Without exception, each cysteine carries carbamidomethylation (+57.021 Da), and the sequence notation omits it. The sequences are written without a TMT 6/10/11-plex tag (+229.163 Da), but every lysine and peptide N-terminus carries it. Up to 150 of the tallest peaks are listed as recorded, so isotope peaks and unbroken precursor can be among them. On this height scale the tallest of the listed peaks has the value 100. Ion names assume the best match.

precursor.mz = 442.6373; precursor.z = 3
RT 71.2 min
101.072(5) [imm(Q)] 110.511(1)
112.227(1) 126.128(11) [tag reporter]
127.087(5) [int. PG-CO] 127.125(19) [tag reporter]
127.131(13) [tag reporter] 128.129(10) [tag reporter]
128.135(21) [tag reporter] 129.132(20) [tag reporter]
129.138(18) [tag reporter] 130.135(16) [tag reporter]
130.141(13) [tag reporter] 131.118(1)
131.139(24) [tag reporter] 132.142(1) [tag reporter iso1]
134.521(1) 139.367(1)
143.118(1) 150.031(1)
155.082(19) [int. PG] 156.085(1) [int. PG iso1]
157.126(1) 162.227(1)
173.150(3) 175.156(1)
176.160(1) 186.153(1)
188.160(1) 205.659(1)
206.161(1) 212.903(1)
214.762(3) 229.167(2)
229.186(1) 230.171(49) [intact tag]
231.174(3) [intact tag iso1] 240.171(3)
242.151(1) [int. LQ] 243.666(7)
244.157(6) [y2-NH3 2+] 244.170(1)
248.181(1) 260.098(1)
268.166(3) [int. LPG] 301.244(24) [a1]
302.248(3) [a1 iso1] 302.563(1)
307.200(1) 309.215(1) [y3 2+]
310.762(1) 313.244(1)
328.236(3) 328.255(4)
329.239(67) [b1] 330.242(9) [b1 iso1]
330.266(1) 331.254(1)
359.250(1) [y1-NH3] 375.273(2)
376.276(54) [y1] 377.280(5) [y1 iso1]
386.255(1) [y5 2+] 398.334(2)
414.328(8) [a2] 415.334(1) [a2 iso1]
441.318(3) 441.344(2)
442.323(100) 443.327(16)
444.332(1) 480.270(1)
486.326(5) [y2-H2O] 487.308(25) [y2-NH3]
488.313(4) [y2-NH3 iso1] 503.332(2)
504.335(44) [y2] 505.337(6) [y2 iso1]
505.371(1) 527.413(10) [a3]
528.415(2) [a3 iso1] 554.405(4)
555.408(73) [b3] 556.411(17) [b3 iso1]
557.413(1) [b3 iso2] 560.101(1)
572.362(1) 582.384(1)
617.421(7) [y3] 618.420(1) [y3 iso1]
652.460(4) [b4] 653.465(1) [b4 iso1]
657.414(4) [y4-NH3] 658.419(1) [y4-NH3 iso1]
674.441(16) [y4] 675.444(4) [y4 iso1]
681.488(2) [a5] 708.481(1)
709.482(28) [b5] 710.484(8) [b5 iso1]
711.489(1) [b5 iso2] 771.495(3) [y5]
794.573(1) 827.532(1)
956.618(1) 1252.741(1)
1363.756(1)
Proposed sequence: VLLPGLQK (99%)
Elemental formula: C57[13C]8H114N12[15N]2O14; Precursor mass error: +4.0 ppm; Explained intensity: 79%; Bond coverage: 6 of 7; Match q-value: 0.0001; Protein match: Fumarate hydratase, mitochondrial (Fh, P97807); Position in protein: 203-210; Neutral mass: 1324.890 Da

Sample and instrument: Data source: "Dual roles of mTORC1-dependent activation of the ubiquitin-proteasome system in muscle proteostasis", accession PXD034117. The sample was obtained from Mus musculus. Experimental condition: material: skeletal muscle. Protein cleavage by trypsin. MS instrument: Q Exactive HF.